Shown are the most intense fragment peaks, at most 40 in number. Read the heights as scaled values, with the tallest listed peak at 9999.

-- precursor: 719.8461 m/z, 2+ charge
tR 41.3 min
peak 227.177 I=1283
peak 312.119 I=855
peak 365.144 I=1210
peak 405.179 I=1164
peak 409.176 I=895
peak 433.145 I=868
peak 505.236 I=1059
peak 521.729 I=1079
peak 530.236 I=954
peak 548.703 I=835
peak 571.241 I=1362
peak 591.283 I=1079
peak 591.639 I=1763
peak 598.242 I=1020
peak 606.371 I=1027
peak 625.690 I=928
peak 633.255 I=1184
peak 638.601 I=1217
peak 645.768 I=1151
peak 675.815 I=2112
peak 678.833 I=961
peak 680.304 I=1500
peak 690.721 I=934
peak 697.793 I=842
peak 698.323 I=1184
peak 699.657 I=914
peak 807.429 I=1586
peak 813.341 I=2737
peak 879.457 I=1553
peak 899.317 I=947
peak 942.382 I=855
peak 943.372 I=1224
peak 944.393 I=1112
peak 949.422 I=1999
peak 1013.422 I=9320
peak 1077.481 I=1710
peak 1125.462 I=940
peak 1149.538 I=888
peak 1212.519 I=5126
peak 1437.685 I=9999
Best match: LLAQAEDFEQM(+15.99)K
Estimated probability: 99%
Could also be: none
Modified residues: oxidation on M11 | Monoisotopic mass: 1437.6810 Da | Share of listed intensity explained: 42% | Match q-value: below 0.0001 | Source protein: V-type proton ATPase subunit d 2 (ATP6V0D2, Q2KJB6) | Location: 254-265 | Observed mass: 1437.678 Da | Order taken from the database: F8-K12
Annotated peaks: 227.18: b2 | 405.18: y3-NH3 | 571.24: y9 2+ | 598.24: y10-NH3 2+ | 680.30: y5-H2O | 698.32: y5 | 813.34: y6 | 942.38: y7 | 949.42: y8-CH4SO | 1013.42: y8 | 1077.48: y9-CH4SO | 1212.52: y10

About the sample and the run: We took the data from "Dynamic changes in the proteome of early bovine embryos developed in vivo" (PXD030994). The sample comes from Bos taurus. The sample: strain: Holstein (donor dams); material: pooled embryos; setting: developed in vivo; time: blastocyst. Digestion protease: trypsin. The mass spectrometer used for acquisition was timsTOF Pro.